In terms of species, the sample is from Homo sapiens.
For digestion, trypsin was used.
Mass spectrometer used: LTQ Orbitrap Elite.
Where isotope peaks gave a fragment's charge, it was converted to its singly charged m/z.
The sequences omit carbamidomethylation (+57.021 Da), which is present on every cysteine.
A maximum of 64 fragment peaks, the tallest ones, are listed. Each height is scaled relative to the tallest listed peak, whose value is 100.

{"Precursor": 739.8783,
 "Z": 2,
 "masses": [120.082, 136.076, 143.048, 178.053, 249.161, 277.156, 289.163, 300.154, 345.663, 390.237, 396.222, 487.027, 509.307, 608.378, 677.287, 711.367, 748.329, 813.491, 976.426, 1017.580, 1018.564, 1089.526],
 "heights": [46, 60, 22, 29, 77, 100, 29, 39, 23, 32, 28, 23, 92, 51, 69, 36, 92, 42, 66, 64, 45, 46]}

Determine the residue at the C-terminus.
That is arginine (R).

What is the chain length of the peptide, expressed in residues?
Residue count: 13.

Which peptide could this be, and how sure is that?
{"LYLIDLAGSEDNR": "99%"}

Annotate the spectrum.
b2 at 277.156; y7 at 748.329; a2 at 249.161; y6 at 677.287; y9 at 976.426; immonium Y at 136.076; y10 at 1089.526; DLA internal at 300.154; b3 at 390.237; y2 at 289.163

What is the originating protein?
Kinesin-like protein KIF22 (KIF22, Q14807), residues 270 to 282.

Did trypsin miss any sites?
None.

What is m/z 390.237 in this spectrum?
You are looking at b3 at m/z 390.237, which corresponds to the first 3 residues (LYL), charge 1+.